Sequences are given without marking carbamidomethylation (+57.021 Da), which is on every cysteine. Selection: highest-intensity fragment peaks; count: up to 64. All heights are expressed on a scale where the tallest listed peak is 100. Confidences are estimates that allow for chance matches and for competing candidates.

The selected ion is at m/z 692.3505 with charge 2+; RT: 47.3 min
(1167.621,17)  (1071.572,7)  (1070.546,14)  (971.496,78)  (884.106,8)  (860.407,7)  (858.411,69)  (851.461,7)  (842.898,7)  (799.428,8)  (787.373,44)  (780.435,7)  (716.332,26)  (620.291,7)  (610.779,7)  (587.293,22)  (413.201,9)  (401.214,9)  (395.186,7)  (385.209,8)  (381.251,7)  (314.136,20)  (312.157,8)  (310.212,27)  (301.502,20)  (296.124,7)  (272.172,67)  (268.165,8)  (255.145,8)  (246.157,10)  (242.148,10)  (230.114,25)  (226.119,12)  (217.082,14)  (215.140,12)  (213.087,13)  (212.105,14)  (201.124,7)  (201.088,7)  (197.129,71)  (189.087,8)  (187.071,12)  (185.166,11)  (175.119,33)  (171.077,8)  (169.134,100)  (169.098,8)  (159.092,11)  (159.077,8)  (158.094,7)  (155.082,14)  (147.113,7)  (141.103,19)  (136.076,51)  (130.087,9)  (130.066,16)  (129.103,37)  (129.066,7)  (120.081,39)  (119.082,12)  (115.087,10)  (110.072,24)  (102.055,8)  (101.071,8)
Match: TDPVLAAEWEPR
Reliability: 99%
PTMs: none
Explained intensity: 42%
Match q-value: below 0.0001
Measured neutral mass: 1382.686 Da
Order not shown by the fragments: T1-D2
Interpreted peaks:
| m/z | ion |
|---|---|
| 102.055 | E immonium |
| 158.094 | y1-NH3 |
| 159.092 | W immonium |
| 175.119 | y1 |
| 189.087 | a2 |
| 217.082 | b2 |
| 255.145 | y2-NH3 |
| 272.172 | y2 |
| 296.124 | b3-H2O |
| 310.212 | internal PVL |
| 312.157 | internal DPV |
| 314.136 | b3 |
| 381.251 | internal PVLA |
| 385.209 | a4 |
| 401.214 | y3 |
| 413.201 | b4 |
| 587.293 | y4 |
| 716.332 | y5 |
| 787.373 | y6 |
| 858.411 | y7 |
| 971.496 | y8 |
| 1167.621 | y10 |

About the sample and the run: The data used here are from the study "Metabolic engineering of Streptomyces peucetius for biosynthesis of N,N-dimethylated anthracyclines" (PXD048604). Source species: Streptomyces peucetius subsp. caesius. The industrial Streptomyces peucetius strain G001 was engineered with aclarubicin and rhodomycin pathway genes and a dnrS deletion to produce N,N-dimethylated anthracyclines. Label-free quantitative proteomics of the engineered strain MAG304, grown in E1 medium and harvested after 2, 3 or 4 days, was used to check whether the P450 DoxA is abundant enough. Protein cleavage by trypsin. MS2 spectra: HCD, acquired on Q Exactive HF.